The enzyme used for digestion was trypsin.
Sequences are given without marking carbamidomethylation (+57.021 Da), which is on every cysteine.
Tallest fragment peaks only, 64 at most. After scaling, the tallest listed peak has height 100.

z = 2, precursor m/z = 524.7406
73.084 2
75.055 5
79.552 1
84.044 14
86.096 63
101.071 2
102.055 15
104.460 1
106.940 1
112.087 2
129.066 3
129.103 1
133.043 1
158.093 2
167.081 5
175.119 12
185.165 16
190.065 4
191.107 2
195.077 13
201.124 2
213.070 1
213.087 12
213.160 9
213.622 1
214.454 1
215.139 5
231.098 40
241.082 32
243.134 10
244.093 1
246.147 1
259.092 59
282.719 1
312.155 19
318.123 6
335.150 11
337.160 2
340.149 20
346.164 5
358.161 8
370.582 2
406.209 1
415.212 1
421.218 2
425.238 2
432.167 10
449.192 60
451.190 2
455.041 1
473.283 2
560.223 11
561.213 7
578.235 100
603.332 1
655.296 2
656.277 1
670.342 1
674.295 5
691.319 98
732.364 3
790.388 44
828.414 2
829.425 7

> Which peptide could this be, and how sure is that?
EEVLENCR
Confidence: 99%
Next best: nothing close

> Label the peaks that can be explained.
175.119 [y1], 335.150 [y2], 449.192 [y3], 578.235 [y4], 691.319 [y5], 346.164 [y5++], 790.388 [y6], 259.092 [b2], 358.161 [b3], 158.093 [y1-NH3], 318.123 [y2-NH3], 432.167 [y3-NH3], 560.223 [y4-H2O], 561.213 [y4-NH3], 674.295 [y5-NH3], 337.160 [y5-H2O++], 241.082 [b2-H2O], 340.149 [b3-H2O], 102.055 [a1], 231.098 [a2], 185.165 [VL-CO internal], 213.160 [VL internal], 215.139 [LE-CO internal], 243.134 [LE internal], 244.093 [EN internal], 84.044 [E-H2O immonium], 86.096 [L/I immonium], 112.087 [R-NH3 immonium], 133.043 [C(cam) immonium]

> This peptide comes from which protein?
Aliphatic amidase (amiE, A0A2A6X245, Helicobacter pylori), residues 29 to 36.

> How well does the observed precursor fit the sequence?
m/z calculated: 524.7400. Resulting error: +1.1 ppm.